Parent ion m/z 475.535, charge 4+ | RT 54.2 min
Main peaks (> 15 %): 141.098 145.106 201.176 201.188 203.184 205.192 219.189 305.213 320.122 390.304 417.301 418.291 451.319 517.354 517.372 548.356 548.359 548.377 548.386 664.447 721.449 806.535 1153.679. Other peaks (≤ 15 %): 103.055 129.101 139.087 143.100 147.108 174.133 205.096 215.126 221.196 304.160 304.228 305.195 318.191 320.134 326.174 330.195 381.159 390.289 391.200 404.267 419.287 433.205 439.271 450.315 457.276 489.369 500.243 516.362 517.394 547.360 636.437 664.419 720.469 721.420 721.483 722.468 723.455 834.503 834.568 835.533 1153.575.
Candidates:
  [iTRAQ8plex]-IVFGLFGDVVPK[iTRAQ8plex] 0.98
Matched intensity: 38%; Bond coverage: 7 of 11; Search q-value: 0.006; Neutral mass: 1898.111 Da; Order not shown by the fragments: L5-D8
Peak labels:
451.319  y1
548.377  y2
418.291  b1
517.372  b2
664.447  b3
721.449  b4
1153.679  b8
390.304  a1
489.369  a2
636.437  a3
305.213  tag ion

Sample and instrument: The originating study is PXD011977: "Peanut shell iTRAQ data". The sample material stems from Arachis hypogaea. Experimental condition: run type: fraction series; material: shell; extract: high-pH reversed-phase peptide fraction; itraq channels: mixed treatment conditions. Digestion protease: trypsin. The mass spectrometer used for acquisition was TripleTOF 5600.